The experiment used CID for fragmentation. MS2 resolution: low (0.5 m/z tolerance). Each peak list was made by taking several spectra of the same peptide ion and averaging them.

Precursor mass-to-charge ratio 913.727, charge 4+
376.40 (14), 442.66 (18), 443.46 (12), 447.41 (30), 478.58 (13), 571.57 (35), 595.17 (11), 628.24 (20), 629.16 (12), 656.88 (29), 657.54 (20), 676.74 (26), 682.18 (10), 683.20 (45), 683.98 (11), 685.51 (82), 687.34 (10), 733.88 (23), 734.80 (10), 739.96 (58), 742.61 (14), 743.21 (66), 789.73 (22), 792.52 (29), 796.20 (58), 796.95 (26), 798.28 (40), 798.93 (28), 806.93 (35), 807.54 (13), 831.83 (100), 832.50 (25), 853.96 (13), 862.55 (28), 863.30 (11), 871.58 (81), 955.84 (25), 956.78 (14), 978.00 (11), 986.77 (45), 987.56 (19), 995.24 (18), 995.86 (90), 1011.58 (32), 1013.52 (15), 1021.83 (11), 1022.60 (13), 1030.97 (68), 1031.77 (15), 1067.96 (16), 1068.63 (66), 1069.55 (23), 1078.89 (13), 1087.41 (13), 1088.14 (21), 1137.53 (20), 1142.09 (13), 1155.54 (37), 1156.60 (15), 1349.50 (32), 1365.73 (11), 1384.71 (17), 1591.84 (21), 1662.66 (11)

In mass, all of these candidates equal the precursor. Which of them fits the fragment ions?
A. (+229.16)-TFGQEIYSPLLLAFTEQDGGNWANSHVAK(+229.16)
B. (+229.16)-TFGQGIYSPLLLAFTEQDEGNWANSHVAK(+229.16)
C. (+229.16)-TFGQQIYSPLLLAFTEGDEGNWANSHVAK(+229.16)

A, peptide (+229.16)-TFGQEIYSPLLLAFTEQDGGNWANSHVAK(+229.16).

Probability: 99%
Annotated peaks:
376.40	y1
447.41	y2
571.57	y8++
656.88	y10++
685.51	y11++
743.21	y12++
806.93	y13++
871.58	y14++
995.86	y16++
1030.97	y17++
792.52	b5
1068.63	b7
1155.54	b8
1365.73	b10
1591.84	b12
1142.09	b18++
1349.50	b22++
1384.71	b23++
1137.53	b8-H2O
1011.58	b16-H2O++
478.58	y7++ or b2
862.55	y22+++ or y14-H2O++
955.84	y7 or b15++
1069.55	b7 iso1
1156.60	b8 iso1